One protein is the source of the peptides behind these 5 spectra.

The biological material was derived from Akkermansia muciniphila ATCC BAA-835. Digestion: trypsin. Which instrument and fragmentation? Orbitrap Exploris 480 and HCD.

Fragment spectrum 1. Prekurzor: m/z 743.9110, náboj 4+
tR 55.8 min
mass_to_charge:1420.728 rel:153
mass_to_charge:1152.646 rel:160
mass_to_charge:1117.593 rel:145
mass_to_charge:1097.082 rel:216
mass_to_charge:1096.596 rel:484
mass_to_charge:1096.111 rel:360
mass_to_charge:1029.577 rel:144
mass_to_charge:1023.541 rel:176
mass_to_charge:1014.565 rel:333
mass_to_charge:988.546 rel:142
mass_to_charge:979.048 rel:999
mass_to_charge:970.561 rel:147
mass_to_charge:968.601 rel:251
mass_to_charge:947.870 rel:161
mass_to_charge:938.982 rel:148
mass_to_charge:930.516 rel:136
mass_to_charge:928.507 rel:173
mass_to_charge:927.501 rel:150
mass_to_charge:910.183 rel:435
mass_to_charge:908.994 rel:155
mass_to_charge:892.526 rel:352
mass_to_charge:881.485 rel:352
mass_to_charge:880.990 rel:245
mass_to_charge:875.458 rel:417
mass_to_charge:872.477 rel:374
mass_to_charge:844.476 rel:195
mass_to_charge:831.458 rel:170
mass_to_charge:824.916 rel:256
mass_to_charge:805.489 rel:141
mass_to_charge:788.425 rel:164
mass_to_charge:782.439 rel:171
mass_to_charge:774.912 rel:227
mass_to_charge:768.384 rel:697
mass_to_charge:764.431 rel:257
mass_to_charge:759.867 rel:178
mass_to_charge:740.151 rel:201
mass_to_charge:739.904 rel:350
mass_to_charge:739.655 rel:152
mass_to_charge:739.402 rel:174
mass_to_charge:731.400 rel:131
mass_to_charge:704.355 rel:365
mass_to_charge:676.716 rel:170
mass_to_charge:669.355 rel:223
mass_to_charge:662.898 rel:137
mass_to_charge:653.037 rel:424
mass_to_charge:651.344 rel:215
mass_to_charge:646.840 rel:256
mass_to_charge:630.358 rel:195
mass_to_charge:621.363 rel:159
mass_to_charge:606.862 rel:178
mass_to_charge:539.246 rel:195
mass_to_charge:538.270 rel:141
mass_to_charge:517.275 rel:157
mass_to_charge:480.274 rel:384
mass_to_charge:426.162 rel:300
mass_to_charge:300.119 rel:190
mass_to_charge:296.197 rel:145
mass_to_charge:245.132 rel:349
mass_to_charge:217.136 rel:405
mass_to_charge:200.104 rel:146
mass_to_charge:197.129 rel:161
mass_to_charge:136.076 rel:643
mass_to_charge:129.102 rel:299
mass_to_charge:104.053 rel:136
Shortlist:
- QAADGLLLYAPVVLKEDFHSAIAYLVR - very high
Identified fragments:
Imm-Y 136.076
int PV 197.129
b_2 200.104
int PVV 296.197
b_5-NH3 426.162
b_6-H2O 538.270
b_6-NH3 539.246
y_5 621.363
b_7-H2O 651.344
y_17+++ 653.037
b_7 669.355
y_18+++ 676.716
precursor-H2O++++ 739.402
precursor-NH3++++ 739.655
precursor-NH3++++ M+1 739.904
precursor-NH3++++ M+2 740.151
b_8-H2O 764.431
y_13++ 774.912
b_8 782.439
y_7 805.489
y_14++ 831.458
y_15-NH3++ 872.477
y_15++ 880.990
y_15++ M+1 881.485
y_8 892.526
b_9-H2O 927.501
b_9-H2O M+1 928.507
y_16++ 930.516
y_17++ 979.048
y_18++ 1014.565
y_9 1029.577
y_19++ 1096.111
y_20++ 1152.646
y_12 1420.728

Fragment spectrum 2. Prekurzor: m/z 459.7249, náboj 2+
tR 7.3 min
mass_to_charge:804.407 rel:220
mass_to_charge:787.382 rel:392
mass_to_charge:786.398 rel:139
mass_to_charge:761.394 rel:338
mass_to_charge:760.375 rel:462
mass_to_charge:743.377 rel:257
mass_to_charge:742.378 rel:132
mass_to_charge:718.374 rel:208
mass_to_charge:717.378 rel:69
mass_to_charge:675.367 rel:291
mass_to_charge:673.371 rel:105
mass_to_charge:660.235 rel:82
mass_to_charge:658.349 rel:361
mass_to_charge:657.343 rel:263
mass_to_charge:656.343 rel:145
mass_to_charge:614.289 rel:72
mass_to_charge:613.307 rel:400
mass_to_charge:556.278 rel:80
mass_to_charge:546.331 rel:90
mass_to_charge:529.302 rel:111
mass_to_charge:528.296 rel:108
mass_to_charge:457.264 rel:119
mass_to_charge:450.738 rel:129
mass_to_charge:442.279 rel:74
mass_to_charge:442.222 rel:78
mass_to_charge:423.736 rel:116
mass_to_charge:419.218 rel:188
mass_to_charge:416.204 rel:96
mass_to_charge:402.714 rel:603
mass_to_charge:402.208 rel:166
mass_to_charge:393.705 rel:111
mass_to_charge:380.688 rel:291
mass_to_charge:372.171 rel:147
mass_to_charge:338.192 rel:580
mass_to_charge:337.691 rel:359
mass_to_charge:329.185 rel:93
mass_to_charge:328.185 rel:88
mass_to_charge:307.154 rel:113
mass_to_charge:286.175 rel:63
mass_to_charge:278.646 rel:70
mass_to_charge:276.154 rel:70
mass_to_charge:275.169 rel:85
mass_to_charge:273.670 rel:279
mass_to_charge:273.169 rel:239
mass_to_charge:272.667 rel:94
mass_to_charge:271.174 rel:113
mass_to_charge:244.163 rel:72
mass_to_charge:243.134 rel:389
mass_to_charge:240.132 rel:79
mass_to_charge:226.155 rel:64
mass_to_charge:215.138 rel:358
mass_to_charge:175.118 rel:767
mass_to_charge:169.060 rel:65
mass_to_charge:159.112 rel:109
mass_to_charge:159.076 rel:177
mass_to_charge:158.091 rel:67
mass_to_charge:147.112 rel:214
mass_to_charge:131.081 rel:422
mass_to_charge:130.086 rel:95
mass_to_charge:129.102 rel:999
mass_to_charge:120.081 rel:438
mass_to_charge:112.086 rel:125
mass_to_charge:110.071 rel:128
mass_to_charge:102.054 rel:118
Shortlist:
- SAFGHSGQK - very high
Identified fragments:
Imm-H 110.071
Imm-F 120.081
y_1-H2O 129.102
y_1-NH3 130.086
a_2 131.081
y_1 147.112
b_2 159.076
y_2 275.169
y_5++ 278.646
y_6++ 307.154
y_7-NH3++ 372.171
y_7++ 380.688
y_8++ 416.204
y_4 419.218
y_5 556.278
y_6 613.307
y_7 760.375

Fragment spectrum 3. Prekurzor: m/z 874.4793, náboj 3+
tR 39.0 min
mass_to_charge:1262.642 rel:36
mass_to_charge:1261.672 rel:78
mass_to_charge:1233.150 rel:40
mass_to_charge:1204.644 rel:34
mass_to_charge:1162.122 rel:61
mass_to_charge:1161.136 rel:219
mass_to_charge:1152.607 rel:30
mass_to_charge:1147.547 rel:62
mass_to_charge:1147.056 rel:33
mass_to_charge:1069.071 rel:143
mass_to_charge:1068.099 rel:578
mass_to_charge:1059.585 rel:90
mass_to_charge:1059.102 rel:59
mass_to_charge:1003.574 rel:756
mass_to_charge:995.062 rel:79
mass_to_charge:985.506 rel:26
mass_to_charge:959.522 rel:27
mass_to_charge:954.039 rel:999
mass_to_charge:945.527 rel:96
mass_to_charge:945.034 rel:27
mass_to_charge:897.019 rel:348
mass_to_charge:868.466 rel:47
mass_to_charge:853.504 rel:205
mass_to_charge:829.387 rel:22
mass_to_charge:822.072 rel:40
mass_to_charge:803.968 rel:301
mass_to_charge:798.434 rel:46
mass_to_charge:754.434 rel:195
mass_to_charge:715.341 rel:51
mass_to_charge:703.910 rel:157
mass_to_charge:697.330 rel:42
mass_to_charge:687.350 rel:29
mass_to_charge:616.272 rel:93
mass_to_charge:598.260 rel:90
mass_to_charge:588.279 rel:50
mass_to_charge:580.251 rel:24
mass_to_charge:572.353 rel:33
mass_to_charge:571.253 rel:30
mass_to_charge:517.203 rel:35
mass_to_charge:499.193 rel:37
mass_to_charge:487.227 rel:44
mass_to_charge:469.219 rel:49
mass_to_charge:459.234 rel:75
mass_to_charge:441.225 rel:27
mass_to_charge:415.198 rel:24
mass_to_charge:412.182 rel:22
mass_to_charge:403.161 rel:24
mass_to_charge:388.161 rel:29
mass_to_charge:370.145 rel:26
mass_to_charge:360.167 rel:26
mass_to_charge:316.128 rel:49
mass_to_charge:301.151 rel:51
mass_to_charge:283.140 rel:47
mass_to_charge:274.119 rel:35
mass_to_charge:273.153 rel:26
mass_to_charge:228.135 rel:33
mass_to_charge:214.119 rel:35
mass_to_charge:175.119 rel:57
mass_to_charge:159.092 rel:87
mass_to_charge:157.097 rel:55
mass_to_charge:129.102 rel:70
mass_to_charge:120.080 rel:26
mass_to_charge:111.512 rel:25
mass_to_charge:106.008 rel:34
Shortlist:
- VGGSWEVNSVVTPLIREPEGNLLR - high
Identified fragments:
a_2 129.102
b_2 157.097
Imm-W 159.092
y_1 175.119
b_3 214.119
int NL 228.135
a_4 273.153
int SW 274.119
b_4-H2O 283.140
b_4 301.151
int WE 316.128
int GGSW 388.161
int SWE 403.161
int WEV 415.198
a_5 459.234
b_5-H2O 469.219
b_5 487.227
y_5 572.353
a_6 588.279
b_6-H2O 598.260
b_6 616.272
a_7 687.350
b_7-H2O 697.330
y_12++ 703.910
b_7 715.341
y_13++ 754.434
y_14++ 803.968
b_8 829.387
y_15++ 853.504
precursor-H2O+++ 868.466
y_16++ 897.019
y_17-H2O++ 945.034
y_17-NH3++ 945.527
y_17++ 954.039
y_18-NH3++ 995.062
y_18++ 1003.574
y_19-NH3++ 1059.585
y_19++ 1068.099
y_20++ 1161.136
y_21++ 1204.644
y_23++ 1261.672

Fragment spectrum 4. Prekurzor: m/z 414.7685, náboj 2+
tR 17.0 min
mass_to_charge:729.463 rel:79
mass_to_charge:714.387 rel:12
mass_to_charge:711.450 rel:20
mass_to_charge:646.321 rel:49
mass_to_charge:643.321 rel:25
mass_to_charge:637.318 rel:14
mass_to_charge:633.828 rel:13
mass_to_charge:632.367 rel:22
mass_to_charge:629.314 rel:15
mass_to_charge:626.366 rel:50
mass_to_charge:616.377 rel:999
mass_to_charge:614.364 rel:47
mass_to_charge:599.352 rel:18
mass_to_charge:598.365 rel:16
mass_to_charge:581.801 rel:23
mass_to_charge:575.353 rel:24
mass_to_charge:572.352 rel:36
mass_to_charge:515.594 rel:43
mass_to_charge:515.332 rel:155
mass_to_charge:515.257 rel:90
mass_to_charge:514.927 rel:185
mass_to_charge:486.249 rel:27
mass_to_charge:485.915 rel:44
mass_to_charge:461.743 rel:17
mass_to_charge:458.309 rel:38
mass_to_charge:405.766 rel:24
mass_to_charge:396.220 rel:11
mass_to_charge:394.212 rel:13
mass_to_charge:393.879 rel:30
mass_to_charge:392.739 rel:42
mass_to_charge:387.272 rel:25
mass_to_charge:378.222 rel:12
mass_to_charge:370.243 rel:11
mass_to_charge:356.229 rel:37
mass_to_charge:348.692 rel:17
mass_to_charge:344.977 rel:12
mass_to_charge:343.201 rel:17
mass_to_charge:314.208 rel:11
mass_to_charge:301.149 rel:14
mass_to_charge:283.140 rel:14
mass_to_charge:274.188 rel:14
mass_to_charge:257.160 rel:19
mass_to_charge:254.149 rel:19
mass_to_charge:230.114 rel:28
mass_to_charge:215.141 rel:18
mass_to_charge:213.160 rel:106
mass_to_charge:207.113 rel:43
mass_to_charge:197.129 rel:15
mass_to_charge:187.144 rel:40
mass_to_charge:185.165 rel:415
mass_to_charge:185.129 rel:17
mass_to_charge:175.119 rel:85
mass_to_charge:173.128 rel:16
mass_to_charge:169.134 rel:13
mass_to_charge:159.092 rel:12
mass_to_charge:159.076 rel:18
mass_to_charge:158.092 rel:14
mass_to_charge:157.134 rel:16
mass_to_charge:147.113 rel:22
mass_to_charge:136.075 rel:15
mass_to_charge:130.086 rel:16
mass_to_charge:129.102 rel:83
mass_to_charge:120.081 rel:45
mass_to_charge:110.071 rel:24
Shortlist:
- VITGAIVR - very high
Identified fragments:
int AI-CO 157.134
y_1-NH3 158.092
int TG 159.076
y_1 175.119
int AI 185.129
a_2 185.165
int IT-CO 187.144
int IT-H2O 197.129
b_2 213.160
int IT 215.141
int TGA 230.114
y_2-NH3 257.160
y_2 274.188
b_3 314.208
y_7-H2O++ 356.229
y_3-NH3 370.243
y_3 387.272
precursor-H2O++ 405.766
y_4 458.309
y_5 515.332
y_6-H2O 598.365
y_6-NH3 599.352
y_6 616.377
y_7-H2O 711.450
y_7 729.463

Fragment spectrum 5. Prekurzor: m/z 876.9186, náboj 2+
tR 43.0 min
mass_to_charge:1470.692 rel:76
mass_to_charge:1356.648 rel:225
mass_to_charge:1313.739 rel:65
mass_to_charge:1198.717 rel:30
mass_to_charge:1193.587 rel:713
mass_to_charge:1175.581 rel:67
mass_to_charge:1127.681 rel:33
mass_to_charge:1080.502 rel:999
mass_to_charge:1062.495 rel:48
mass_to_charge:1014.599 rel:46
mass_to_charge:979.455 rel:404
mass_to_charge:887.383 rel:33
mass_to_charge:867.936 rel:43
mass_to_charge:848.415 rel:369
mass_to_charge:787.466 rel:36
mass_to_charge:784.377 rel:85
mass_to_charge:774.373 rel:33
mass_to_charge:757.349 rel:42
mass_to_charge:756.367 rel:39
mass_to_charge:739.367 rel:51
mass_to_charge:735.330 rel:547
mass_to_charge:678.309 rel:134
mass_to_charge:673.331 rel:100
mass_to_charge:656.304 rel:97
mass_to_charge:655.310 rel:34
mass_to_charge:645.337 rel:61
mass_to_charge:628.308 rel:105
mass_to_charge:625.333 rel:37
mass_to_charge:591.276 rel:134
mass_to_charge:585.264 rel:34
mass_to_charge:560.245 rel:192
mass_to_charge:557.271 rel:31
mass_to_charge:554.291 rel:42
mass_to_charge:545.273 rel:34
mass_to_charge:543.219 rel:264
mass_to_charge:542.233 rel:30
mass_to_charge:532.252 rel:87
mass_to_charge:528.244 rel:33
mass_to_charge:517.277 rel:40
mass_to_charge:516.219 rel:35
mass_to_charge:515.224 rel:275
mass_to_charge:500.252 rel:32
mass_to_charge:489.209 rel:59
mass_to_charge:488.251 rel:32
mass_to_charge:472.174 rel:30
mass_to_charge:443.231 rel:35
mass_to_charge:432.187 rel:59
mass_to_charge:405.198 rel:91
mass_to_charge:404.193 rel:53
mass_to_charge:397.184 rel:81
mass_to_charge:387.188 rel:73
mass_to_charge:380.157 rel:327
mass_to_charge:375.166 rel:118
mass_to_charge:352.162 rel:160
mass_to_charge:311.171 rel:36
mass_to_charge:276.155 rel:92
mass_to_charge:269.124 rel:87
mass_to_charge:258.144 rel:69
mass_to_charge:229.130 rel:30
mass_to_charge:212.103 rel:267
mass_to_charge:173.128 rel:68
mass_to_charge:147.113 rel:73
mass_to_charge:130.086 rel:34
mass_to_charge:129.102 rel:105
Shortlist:
- AGGPNYLTMLGSWEEK - very high
Identified fragments:
y_1-H2O 129.102
y_1-NH3 130.086
y_1 147.113
int PN 212.103
y_2-H2O 258.144
int GPN 269.124
y_2 276.155
int PNY 375.166
b_5-NH3 380.157
y_3-H2O 387.188
b_5 397.184
y_3 405.198
int GPNY 432.187
int PNYL 488.251
a_6 532.252
b_6-H2O 542.233
b_6-NH3 543.219
b_6 560.245
y_4 591.276
a_7 645.337
b_7-NH3 656.304
b_7 673.331
y_5 678.309
y_6 735.330
b_8-H2O 756.367
b_8-NH3 757.349
b_8 774.373
y_13++ 784.377
y_7 848.415
y_8 979.455
y_9-H2O 1062.495
y_9 1080.502
y_10-H2O 1175.581
y_10 1193.587
y_11 1356.648
y_12 1470.692

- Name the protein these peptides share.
  L-glutamate gamma-semialdehyde dehydrogenase (Amuc_2066, B2UPA5).

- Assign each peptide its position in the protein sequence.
  QAADGLLLYAPVVLKEDFHSAIAYLVR (407-433), SAFGHSGQK (787-795), VGGSWEVNSVVTPLIREPEGNLLR (827-850), VITGAIVR (950-957), AGGPNYLTMLGSWEEK (975-990).

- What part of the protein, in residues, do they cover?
  In residues: 84 of 1193, or 7%.